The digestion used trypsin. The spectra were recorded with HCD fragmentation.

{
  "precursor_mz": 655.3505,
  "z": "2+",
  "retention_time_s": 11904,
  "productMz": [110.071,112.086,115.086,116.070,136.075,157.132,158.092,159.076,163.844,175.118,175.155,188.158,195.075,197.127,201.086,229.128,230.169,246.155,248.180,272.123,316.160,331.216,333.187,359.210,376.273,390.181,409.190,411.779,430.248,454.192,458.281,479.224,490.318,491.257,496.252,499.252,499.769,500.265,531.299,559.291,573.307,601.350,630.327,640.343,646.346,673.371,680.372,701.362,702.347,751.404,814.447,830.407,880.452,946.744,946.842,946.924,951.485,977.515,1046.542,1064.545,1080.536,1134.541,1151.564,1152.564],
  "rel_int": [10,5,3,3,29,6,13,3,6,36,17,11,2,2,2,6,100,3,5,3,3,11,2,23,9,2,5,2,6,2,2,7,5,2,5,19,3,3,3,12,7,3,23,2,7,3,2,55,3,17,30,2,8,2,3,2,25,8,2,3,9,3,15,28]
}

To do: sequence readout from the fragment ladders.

The precursor m/z of 655.3505 at charge 2+ translates to a neutral mass of 1308.686 Da.

We read the y series from the C-terminus, starting from water plus a proton (19.018):
y1 175.118: +156.100 = R
y2 246.155: +71.037 = A
y3 333.187: +87.032 = S
y4 496.252: +163.065 = Y
y6 680.372: +184.120 = a gap that could be A + L/I
y7 751.404: +71.032 = A
y8 880.452: +129.048 = E
y9 951.485: +71.033 = A
Step from the final y ion to the whole peptide (MH+): 358.21 = E with the terminal +229.16

b ladder (N-terminus first), start = proton (1.007):
b1 359.210: +358.203 = E with the terminal +229.16
b2 430.248: +71.038 = A
b3 559.291: +129.043 = E
b4 630.327: +71.036 = A
b5 701.362: +71.035 = A
b6 814.447: +113.085 = L/I
b7 977.515: +163.068 = Y
b8 1064.545: +87.030 = S
Step from the final b ion to the whole peptide (MH+ - H2O): 227.14 = a gap that could be A + R, or L/I + N, or Q + V

Answer: the peptide is (tmt)-EAEAALYSAR, with calculated mass 1308.688 Da. The steps do not tell L from I, so the letters chosen there are not shown by the ladders.

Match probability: 0.99
Annotated peaks: 175.118 y1, 246.155 y2, 333.187 y3, 496.252 y4, 680.372 y6, 751.404 y7, 880.452 y8, 951.485 y9, 359.210 b1, 430.248 b2, 559.291 b3, 630.327 b4, 701.362 b5, 814.447 b6, 977.515 b7, 1064.545 b8, 158.092 y1-NH3, 229.128 y2-NH3, 316.160 y3-NH3, 479.224 y4-NH3, 331.216 a1, 531.299 a3, 673.371 a5, 646.346 p-H2O++, 159.076 internal SA, 201.086 internal AE, 272.123 internal AEA, 112.086 Imm-R-NH3, 136.075 Imm-Y, 230.169 intact tag